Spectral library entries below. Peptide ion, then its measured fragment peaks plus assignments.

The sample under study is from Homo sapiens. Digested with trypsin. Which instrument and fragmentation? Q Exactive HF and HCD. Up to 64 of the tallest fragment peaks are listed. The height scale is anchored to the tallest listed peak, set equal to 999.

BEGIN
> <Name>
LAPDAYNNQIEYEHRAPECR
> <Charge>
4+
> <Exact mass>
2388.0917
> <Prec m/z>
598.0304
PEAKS
175.12  135 = y1
185.09  155 = internal PD-CO
185.13  172 = b2
210.10  117
213.09  146 = internal PD
217.21  171
217.23  327
229.98  100
247.96  86
278.13  360 = y2
284.12  343 = internal APD
302.94  287
323.10  91
338.14  165
419.19  155
434.71  268 = y7 2+
447.19  200 = internal PDAY
499.24  127 = y8 2+
505.23  127
580.77  451 = y9 2+
589.34  155
636.28  228 = y10-H2O 2+
645.29  999 = y10 2+
701.83  753 = y11 2+
706.81  109
736.00  158
757.33  97 = y12-NH3 2+
765.86  151 = y12 2+
786.30  104
823.37  159
879.90  132 = y14 2+
880.40  189 = y14 2+ M+1
953.57  110
961.43  159 = y15 2+
961.95  130
996.94  82 = y16 2+
997.45  137 = y8
1054.47  137 = y17 2+
1054.96  227
END
Chance of being right: 0.99